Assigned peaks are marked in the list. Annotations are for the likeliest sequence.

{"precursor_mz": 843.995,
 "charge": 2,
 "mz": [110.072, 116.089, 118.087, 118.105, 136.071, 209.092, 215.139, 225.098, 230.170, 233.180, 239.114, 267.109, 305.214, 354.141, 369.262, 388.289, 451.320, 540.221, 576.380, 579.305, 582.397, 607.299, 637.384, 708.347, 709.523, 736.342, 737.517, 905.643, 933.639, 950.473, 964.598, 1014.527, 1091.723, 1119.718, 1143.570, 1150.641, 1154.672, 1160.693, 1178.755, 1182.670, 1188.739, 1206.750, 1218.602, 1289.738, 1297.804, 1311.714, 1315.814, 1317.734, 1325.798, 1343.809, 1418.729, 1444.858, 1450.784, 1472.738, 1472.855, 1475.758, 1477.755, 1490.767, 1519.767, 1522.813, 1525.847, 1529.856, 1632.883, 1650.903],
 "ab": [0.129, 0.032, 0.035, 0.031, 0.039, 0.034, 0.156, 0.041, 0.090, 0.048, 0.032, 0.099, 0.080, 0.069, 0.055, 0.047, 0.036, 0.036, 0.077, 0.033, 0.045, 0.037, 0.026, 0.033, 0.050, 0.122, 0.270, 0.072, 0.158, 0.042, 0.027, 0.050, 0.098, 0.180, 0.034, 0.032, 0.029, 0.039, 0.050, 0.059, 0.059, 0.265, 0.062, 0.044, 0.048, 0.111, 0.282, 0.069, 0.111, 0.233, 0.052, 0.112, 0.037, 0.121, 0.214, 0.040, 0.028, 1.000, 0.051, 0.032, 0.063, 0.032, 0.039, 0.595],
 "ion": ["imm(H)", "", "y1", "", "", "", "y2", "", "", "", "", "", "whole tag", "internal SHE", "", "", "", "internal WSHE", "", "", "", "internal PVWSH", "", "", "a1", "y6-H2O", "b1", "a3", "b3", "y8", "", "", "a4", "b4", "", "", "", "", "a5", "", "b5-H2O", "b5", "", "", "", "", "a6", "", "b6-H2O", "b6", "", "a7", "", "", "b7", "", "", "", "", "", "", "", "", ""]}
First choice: [TMTpro]-K[TMTpro]PVWSHEPV (confidence 99%)
PTMs: a TMTpro tag on the N-terminus and a TMTpro tag on K1 | Elemental formula: C67[13C]14H125N15[15N]4O19 | Calculated mass: 1685.9750 Da | Backbone bonds with an ion: 7 of 8 | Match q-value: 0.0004 | Source protein: Enoyl-CoA hydratase domain-containing protein 3, mitochondrial (ECHDC3, Q96DC8) | Location: 295-303 | Precursor neutral mass: 1685.975 Da

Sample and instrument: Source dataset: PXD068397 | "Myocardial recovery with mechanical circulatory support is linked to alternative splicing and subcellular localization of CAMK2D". The material is from Homo sapiens. Proteolytic enzyme: trypsin. Source instrument: Q Exactive HF-X. These are deconvoluted peaks, so an ion of higher charge, the precursor included, can appear at its 1+ m/z.